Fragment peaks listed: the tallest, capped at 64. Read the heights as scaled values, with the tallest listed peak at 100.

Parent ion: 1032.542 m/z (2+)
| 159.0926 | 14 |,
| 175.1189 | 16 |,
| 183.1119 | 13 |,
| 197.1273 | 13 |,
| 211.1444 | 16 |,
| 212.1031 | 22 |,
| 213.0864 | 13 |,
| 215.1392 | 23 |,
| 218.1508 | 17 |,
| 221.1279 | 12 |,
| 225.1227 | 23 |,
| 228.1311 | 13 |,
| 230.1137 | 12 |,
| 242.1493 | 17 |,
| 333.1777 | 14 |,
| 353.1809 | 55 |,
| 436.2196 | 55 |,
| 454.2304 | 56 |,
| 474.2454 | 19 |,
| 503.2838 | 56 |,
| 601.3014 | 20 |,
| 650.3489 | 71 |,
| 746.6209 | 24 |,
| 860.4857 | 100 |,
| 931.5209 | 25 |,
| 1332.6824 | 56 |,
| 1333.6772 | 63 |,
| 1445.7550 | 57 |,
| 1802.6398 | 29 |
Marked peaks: y2 +AK (218.1508), y3 +D (333.1777), y5 +GI (503.2838), y6 +F (650.3489), y8 +PI (860.4857), y9 +A (931.5209), y13 (1332.6824), y14 +I (1445.7550), b2-H2O (225.1227), b3-H2O (353.1809), b4-H2O (454.2304), b5-H2O (601.3014), a2 (215.1392), int. PI (211.1444), int. QT-H2O (212.1031), int. QT (230.1137), int. LQ (242.1493), y13 isotope (1333.6772)
Sequence: ELQTFIDTANAPIFGIDAK
ID confidence: 0.90
Chemical formula: C94H146N22O30 | Matched intensity: 76% | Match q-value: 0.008 | Neutral mass: 2063.069 Da

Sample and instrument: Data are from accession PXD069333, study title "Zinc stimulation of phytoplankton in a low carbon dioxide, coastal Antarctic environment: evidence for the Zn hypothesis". Cleaved with trypsin. MS instrument: Orbitrap Fusion.